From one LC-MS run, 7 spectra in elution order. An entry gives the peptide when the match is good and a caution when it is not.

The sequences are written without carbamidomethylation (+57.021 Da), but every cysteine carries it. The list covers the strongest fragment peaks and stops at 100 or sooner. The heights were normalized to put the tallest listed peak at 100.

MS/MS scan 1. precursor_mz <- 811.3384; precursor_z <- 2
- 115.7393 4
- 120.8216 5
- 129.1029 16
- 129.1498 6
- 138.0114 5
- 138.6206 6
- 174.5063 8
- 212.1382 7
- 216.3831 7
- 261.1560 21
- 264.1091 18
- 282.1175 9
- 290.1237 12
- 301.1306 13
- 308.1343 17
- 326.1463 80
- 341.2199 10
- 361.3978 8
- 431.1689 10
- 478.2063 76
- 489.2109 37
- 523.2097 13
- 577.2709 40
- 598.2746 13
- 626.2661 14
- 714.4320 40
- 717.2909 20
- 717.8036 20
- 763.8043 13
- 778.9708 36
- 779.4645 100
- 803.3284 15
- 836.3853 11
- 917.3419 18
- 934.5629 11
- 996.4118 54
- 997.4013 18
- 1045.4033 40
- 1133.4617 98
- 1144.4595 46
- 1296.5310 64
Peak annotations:
y1-H2O 129.10
y2 261.16
HY internal 301.13
b3-H2O 308.13
b3 326.15
VGCN internal 431.17
y4 478.21
b4 489.21
b8^2+ 523.21
y5 577.27
a5 598.27
b5 626.27
y11^2+ 717.29
y7 836.39
b7 917.34
y8 996.41
b8 1045.40
y9 1133.46
b9 1144.46
y10 1296.53
Suggested sequence: STHYHCMQVGCNK
Probability: 99%
Matched intensity: 66%

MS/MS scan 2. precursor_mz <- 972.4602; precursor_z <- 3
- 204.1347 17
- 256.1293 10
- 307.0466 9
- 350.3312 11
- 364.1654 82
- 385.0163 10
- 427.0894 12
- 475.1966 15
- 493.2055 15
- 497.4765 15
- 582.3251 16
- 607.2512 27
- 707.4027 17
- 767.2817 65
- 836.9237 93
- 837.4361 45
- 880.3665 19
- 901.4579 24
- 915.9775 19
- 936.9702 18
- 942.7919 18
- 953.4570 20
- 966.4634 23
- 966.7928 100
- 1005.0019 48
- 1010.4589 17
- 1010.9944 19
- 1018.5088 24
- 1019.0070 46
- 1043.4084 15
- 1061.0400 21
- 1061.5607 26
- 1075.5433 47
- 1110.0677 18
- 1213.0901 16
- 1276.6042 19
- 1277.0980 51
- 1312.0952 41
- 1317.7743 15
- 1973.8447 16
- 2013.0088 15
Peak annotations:
y2 204.13
y3 364.17
y4-H2O 475.20
y4 493.21
b10^2+ 582.33
y5 607.25
b12^2+ 707.40
y6 767.28
y7 880.37
b16^2+ 901.46
b17^2+ 936.97
p-H2O^3+ 966.46
p-NH3^3+ 966.79
b18^2+ 1018.51
b18^2+ iso1 1019.01
b22^2+ 1276.60
b22^2+ iso1 1277.10
Suggested sequence: RSSALVQHQRIHSGDEAYICNECGK
Probability: 90%
Matched intensity: 50%

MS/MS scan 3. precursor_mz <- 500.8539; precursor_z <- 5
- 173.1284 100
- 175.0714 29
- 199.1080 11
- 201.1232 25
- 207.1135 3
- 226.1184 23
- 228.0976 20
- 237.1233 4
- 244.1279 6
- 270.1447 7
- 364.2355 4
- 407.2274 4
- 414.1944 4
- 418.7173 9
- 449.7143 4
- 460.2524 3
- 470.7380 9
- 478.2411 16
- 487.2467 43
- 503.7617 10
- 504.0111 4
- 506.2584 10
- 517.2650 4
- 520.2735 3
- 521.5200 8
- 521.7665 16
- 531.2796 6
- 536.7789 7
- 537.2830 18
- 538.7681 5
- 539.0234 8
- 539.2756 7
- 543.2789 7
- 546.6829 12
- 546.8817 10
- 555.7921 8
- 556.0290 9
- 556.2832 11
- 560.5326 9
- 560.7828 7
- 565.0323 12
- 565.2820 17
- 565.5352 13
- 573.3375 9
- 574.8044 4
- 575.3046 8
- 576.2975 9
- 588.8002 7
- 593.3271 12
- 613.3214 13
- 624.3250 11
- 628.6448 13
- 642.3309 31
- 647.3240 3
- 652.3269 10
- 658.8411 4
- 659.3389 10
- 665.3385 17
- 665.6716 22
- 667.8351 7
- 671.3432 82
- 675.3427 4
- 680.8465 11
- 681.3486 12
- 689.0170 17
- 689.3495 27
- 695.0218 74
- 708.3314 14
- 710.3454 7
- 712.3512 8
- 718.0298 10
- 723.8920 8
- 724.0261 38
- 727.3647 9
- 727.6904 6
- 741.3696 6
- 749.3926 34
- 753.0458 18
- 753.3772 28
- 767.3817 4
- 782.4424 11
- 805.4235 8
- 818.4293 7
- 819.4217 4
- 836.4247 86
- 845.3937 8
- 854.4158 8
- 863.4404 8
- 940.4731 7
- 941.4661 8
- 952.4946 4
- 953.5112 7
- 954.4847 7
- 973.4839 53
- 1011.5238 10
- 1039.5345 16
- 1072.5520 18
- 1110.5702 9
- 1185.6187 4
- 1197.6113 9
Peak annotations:
LS-CO internal 173.13
SS internal 175.07
LS internal 201.12
b2-H2O 226.12
b2 244.13
y3 407.23
y7^2+ 418.72
y8-H2O^2+ 478.24
y8^2+ 487.25
y9^2+ 536.78
y13^3+ 537.28
y10^2+ 593.33
y15^3+ 613.32
y16^3+ 642.33
y11^2+ 658.84
y17^3+ 671.34
y5-NH3 675.34
y18^3+ 695.02
y19^3+ 724.03
y12^2+ 727.36
y6 749.39
y20^3+ 753.05
y20^3+ iso1 753.38
y13^2+ 805.42
y7 836.42
y14-NH3^2+ 854.42
y16-NH3^2+ 954.48
y8 973.48
y9 1072.55
y10 1185.62
Suggested sequence: (+43.01)-SLSSASSLDRHMLVHSGERPYK
Probability: 99%
Matched intensity: 56%

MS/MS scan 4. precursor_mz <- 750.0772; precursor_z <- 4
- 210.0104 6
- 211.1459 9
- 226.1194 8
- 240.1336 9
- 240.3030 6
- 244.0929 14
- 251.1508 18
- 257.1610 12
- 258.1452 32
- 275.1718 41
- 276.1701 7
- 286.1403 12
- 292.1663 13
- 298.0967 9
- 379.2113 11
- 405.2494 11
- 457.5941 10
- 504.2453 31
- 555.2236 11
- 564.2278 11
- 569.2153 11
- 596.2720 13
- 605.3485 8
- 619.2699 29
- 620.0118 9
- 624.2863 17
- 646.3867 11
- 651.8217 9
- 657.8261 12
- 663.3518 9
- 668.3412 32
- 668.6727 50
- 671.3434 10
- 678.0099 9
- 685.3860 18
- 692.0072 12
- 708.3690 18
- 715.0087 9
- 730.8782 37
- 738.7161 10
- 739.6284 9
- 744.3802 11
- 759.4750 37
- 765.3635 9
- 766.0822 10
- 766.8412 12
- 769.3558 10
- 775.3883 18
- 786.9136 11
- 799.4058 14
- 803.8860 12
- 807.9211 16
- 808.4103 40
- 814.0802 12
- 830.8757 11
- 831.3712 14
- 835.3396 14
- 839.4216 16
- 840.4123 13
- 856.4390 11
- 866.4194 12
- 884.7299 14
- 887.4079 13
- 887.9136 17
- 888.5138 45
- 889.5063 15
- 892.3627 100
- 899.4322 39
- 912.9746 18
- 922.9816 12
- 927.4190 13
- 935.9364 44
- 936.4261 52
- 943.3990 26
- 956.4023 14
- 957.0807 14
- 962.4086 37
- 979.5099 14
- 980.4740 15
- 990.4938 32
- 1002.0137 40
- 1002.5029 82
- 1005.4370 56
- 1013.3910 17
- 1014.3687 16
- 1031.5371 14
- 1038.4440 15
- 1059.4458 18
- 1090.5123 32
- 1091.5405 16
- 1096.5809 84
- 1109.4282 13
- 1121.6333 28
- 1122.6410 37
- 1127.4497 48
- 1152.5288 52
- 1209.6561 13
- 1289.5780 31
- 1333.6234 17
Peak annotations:
y2-H2O 257.16
a3 258.15
y2 275.17
b3 286.14
y4 504.25
b10-H2O^2+ 555.22
b10^2+ 564.23
y5 619.27
y16^3+ 624.29
y14^2+ 830.88
y14^2+ iso1 831.37
y7 835.34
y15^2+ 887.41
y15^2+ iso1 887.91
y8 892.36
y16-NH3^2+ 927.42
y16^2+ 935.94
y9 1005.44
b9 1013.39
b10-H2O 1109.43
b10 1127.45
y10 1152.53
y11 1289.58
Suggested sequence: IGDVCHEN(+0.98)SNPLENQHFIGSEDNDQK
Probability: 75%
Not ruled out: IGDVCHENSN(+0.98)PLENQHFIGSEDNDQK - 25%

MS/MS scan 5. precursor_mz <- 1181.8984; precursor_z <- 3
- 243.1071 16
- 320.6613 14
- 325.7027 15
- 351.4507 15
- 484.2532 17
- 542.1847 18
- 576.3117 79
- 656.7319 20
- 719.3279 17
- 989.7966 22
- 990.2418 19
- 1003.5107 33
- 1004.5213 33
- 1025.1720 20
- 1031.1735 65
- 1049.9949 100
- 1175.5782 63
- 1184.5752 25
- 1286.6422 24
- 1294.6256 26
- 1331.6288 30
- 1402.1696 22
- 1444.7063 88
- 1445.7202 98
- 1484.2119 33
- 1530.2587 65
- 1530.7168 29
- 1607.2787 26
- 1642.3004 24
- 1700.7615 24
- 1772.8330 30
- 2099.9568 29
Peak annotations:
NQ internal 243.11
b5 484.25
y5 576.31
b19^2+ 1049.99
y20^2+ 1175.58
y10 1184.58
y22^2+ 1294.63
b12 1331.63
b13 1444.71
b13 iso1 1445.72
y26^2+ 1530.72
b29^2+ 1642.30
y15 1772.83
y18 2099.96
Suggested sequence: AANQVEETLHTHLPQ(+0.98)TPETNFRDSSYPFANK
Probability: 60%
Not ruled out: AANQVEETLHTHLPQTPETN(+0.98)FRDSSYPFANK - 25%

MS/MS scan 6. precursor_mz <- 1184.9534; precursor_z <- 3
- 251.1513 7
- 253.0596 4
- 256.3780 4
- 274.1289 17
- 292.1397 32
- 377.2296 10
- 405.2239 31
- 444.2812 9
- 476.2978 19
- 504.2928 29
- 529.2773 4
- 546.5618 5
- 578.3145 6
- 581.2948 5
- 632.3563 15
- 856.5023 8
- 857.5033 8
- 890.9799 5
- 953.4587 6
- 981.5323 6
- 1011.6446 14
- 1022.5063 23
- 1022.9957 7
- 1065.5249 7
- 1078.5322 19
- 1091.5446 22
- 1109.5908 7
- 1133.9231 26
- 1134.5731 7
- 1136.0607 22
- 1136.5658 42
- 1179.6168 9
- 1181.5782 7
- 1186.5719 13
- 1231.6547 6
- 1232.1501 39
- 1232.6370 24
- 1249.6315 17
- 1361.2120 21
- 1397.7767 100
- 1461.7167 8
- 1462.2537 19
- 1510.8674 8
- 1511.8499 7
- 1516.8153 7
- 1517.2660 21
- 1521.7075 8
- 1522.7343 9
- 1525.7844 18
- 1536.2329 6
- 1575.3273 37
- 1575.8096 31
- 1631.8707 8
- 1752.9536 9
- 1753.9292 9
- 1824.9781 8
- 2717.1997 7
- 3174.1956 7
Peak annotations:
b3-H2O 274.13
b3 292.14
y7-NH3^2+ 377.23
b4 405.22
y4 444.28
a5 476.30
b5 504.29
b6 632.36
y9 1011.64
b21^2+ 1078.53
b11 1091.54
y21^2+ 1109.59
y23^2+ 1231.65
y13 1397.78
b28-NH3^2+ 1461.72
y14 1510.87
y17 1752.95
Suggested sequence: GPHLVQSDGTVPFWAHAGNAIPSSDQIRVAPSLK
Probability: 90%
Matched intensity: 40%

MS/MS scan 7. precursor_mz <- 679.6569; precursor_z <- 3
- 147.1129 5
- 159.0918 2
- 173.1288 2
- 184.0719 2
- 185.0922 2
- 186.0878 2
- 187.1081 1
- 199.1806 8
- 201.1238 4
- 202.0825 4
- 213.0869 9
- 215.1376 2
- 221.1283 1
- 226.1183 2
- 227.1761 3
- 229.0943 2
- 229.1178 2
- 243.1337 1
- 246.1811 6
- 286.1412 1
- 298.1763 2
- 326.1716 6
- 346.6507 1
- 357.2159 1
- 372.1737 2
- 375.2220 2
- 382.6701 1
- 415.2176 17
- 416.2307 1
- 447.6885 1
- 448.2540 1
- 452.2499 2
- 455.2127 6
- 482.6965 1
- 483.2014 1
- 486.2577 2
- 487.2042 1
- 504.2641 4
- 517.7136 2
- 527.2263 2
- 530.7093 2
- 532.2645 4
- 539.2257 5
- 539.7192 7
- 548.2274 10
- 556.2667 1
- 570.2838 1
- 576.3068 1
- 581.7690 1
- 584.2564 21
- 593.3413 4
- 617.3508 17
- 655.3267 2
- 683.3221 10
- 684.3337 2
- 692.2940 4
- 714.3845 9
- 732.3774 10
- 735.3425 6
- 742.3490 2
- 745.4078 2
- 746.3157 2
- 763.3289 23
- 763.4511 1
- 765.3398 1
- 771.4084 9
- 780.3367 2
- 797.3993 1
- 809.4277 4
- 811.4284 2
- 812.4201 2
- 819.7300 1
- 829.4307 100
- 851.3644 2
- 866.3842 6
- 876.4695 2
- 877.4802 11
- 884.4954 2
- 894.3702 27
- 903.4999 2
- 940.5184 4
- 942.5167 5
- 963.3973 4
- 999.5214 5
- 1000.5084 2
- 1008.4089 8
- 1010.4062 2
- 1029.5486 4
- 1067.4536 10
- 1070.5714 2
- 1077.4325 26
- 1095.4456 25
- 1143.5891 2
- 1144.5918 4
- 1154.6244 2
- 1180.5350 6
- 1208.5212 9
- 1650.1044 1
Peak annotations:
y1 147.11
SL-CO internal 173.13
NS-H2O internal 184.07
PD-CO internal 185.09
SL internal 201.12
NS internal 202.08
PD internal 213.09
IE-CO internal 215.14
b2 229.09
DI internal 229.12
IE internal 243.13
y2 246.18
SLP internal 298.18
LPD internal 326.17
b5^2+ 346.65
y3-H2O 357.22
IEE internal 372.17
y3 375.22
y7^2+ 415.22
b7^2+ 447.69
PDIE internal 455.21
y4-H2O 486.26
DIEE internal 487.20
y4 504.26
b4 532.26
b9-H2O^2+ 539.23
b9-NH3^2+ 539.72
b9^2+ 548.23
PDIEE internal 584.26
y5 617.35
PDIEEV internal 683.32
b5 692.29
y6 732.38
b6 763.33
y7 829.43
b7 894.37
y8 942.52
b8 1008.41
y9 1029.55
a9 1067.45
b9-H2O 1077.43
b9 1095.45
y10 1143.59
a10 1180.54
b10 1208.52
Suggested sequence: (+43.01)-ANFRCAMNSLPDIEEVK
Probability: 99%
Matched intensity: 75%

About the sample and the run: The sample was obtained from Homo sapiens. Conditions of this sample: strain: U2OS; treatment: hydroxyurea; time: 24 h; extract: His10-SUMO-2 conjugate purification (denaturing). For digestion, trypsin was used. How were the ions fragmented? By HCD.